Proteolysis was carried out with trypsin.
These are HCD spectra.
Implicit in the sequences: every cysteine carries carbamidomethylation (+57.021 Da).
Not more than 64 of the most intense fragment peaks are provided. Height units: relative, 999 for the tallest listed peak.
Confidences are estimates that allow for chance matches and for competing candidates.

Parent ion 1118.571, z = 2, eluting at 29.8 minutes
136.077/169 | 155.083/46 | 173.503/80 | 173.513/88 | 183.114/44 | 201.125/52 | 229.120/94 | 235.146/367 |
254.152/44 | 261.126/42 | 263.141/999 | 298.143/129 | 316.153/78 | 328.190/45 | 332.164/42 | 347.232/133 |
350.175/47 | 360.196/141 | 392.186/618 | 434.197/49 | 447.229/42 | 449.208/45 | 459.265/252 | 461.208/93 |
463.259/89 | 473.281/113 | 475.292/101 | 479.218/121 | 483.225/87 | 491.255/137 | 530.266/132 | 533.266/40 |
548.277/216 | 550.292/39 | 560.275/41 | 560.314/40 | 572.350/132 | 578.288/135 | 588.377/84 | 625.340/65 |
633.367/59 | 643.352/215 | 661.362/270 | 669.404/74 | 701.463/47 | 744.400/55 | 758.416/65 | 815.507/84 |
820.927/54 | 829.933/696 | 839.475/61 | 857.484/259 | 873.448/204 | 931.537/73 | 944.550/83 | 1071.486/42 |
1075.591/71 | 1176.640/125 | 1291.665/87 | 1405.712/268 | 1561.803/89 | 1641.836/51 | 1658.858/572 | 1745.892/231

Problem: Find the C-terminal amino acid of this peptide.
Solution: K = lysine.

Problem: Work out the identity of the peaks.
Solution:
136.077 → Imm-Y
155.083 → internal PG
183.114 → internal SI-H2O
201.125 → internal SI
229.120 → internal VE
235.146 → a(2)
254.152 → internal PGV
263.141 → b(2)
298.143 → internal EVS-H2O
316.153 → internal EVS
328.190 → internal VEV
347.232 → y(3)
392.186 → b(3)
463.259 → a(4)
475.292 → y(4)
483.225 → internal PGVND
491.255 → b(4)
550.292 → a(5)
560.275 → b(5)-H2O
578.288 → b(5)
588.377 → y(5)
701.463 → y(6)
815.507 → y(7)
820.927 → y(15)-H2O^2
829.933 → y(15)^2
873.448 → y(16)^2
944.550 → y(8)
1075.591 → y(9)
1176.640 → y(10)
1291.665 → y(11)
1405.712 → y(12)
1561.803 → y(14)
1641.836 → y(15)-NH3
1658.858 → y(15)
1745.892 → y(16)

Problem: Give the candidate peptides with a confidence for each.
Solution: YVEVSPGVNDTMENLLQSIK
Estimated probability: 0.99

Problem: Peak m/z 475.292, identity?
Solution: The ion y(4) accounts for m/z 475.292: the last 4 residues (QSIK), charge 1+.

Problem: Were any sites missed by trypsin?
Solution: No site was missed.

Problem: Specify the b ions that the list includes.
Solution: b2, b3, b4 and b5.

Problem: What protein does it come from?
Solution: Inositol-3-phosphate synthase (INO1, P11986), residues 250 to 269.